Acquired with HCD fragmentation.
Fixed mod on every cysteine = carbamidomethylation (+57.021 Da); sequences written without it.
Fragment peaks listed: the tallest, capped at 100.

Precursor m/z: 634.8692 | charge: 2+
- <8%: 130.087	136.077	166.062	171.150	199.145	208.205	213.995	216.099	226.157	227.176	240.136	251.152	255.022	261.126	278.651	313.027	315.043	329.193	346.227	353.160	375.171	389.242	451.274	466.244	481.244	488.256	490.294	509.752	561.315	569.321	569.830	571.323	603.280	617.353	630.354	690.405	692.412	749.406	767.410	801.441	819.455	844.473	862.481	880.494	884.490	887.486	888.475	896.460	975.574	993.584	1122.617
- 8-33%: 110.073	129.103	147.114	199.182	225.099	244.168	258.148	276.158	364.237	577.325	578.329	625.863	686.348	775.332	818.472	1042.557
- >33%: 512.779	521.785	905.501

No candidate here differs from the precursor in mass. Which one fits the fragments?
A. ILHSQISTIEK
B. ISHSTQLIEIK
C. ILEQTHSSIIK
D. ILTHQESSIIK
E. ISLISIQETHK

Choice A, ILHSQISTIEK. The counts of b and y ions that match are 18 for A, 6 for B, 7 for C, 7 for D and 3 for E.

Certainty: confident
Fragment ions: 110.073 immonium H; 129.103 y1-H2O; 130.087 y1-NH3; 147.114 y1; 199.182 a2; 216.099 int. SQ; 225.099 int. HS; 227.176 b2; 251.152 int. LH; 258.148 y2-H2O; 276.158 y2; 346.227 b3-H2O; 353.160 int. HSQ; 364.237 b3; 389.242 y3; 451.274 b4; 466.244 int. LHSQ; 490.294 y4; 512.779 y9-H2O 2+; 521.785 y9 2+; 561.315 b5-H2O; 569.321 y10-H2O 2+; 577.325 y5; 578.329 y10 2+; 625.863 parent-H2O 2+; 690.405 y6; 692.412 b6; 801.441 y7-NH3; 818.472 y7; 862.481 b8-H2O; 880.494 b8; 887.486 y8-H2O; 888.475 y8-NH3; 905.501 y8; 975.574 b9-H2O; 993.584 b9; 1042.557 y9; 1122.617 b10